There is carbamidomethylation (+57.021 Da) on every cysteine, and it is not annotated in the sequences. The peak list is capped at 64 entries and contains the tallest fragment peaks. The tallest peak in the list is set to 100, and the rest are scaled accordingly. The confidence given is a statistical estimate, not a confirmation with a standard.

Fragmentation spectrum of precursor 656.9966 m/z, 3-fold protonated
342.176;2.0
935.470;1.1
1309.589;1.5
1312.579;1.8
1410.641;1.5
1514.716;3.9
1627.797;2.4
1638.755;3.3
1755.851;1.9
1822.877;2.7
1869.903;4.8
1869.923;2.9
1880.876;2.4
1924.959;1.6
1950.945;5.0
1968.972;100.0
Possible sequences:
1) VNQIGSLTETLDTVELAK, carrying a calcium ion in place of two protons (+37.947 Da) at an undetermined site (prob. 0.40)
Fragment ions: 342.176 is b3 | 935.470 is y17²⁺ | 1309.589 is b12 | 1410.641 is b13 | 1514.716 is y14 | 1627.797 is y15 | 1638.755 is b15 | 1755.851 is y16 | 1822.877 is b17 | 1869.903 is y17 | 1968.972 is parent

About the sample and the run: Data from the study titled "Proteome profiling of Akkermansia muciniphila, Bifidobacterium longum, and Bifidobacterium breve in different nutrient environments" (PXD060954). Species: Akkermansia muciniphila ATCC BAA-835. The peptides result from digestion with trypsin. The peptides were measured on timsTOF Pro.